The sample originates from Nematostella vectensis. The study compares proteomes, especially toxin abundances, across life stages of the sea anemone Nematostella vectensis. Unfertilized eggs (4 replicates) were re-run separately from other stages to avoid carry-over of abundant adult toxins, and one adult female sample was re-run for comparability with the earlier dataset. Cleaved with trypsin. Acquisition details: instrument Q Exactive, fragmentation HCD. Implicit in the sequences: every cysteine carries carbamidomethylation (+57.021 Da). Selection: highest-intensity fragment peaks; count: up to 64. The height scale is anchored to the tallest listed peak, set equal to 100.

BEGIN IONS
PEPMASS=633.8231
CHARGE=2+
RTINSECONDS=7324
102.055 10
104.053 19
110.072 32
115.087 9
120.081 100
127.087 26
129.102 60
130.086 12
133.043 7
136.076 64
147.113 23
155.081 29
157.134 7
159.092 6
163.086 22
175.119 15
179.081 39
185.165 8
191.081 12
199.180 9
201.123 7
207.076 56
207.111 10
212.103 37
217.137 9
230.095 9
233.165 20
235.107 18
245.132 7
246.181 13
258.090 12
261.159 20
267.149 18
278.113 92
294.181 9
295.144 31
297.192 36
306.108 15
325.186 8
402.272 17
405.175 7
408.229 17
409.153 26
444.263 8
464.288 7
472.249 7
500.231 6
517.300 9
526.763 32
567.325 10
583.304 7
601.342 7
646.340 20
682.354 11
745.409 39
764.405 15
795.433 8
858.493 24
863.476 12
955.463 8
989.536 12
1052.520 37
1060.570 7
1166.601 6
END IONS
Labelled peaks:
- y1, 147.113
- y2, 246.181
- y4, 402.272
- y5, 517.300
- y6, 646.340
- y7, 745.409
- y8, 858.493
- y9, 989.536
- y10, 1060.570
- b1, 207.076
- b2, 278.113
- b3, 409.153
- y1-H2O, 129.102
- y1-NH3, 130.086
- a1, 179.081
- Imm-E, 102.055
- Imm-M, 104.053
- Imm-Y, 136.076
Peptide candidates:
1. (carb)-YAMLVEDGVVK (high, 90%)
PTMs: carbamylation on the N-terminus
Formula: C56H91N13O18S
Monoisotopic mass: 1265.6326 Da
Intensity explained: 42%
Bond coverage: 9 of 10
Taxon: Nematostella vectensis
Precursor neutral mass: 1265.632 Da